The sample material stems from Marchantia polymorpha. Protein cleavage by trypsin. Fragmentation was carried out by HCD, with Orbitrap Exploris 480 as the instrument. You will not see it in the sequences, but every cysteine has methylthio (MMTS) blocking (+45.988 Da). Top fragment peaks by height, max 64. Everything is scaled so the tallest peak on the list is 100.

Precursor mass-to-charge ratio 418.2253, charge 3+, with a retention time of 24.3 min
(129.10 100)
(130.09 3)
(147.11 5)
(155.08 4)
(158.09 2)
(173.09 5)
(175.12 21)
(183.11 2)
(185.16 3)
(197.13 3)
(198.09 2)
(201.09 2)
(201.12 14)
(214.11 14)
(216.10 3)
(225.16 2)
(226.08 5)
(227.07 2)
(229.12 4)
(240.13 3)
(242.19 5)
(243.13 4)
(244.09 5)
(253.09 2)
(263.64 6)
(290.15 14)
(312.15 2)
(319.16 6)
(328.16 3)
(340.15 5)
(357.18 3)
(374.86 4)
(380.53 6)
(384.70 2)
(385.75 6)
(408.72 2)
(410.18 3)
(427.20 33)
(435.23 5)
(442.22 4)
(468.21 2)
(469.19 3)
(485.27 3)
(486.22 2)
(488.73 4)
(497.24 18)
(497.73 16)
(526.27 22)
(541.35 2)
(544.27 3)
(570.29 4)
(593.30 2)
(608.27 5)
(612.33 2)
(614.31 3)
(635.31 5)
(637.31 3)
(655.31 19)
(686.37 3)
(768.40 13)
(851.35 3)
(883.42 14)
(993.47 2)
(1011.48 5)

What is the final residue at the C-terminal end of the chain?
R, that is, arginine.

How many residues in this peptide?
Length: 10 residues.

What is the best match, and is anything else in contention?
LKQDLEVHDR
Posterior probability: 99%
Other candidates: -

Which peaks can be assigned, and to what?
y1 +R 175.12, y2 +D 290.15, y3 +H 427.20, y3(2+) 214.11, y4 +V 526.27, y4(2+) 263.64, y5 +E 655.31, y5(2+) 328.16, y6 +L 768.40, y6(2+) 384.70, y7 +D 883.42, y7(2+) 442.22, y8 +Q 1011.48, y9(2+) +K 570.29, y9(3+) 380.53, b2 +LK 242.19, b4 +QD 485.27, y1-NH3 158.09, y3-NH3 410.18, y5-H2O 637.31, y5-H2O(2+) 319.16, y8-H2O 993.47, y8-H2O(2+) 497.24, y8-NH3(2+) 497.73, b2-NH3 225.16, internal DL-CO 201.12, internal QD-CO 216.10, internal DL 229.12, internal LE 243.13, internal QD 244.09, internal HD 253.09, internal QDL 357.18, internal QDLE 486.22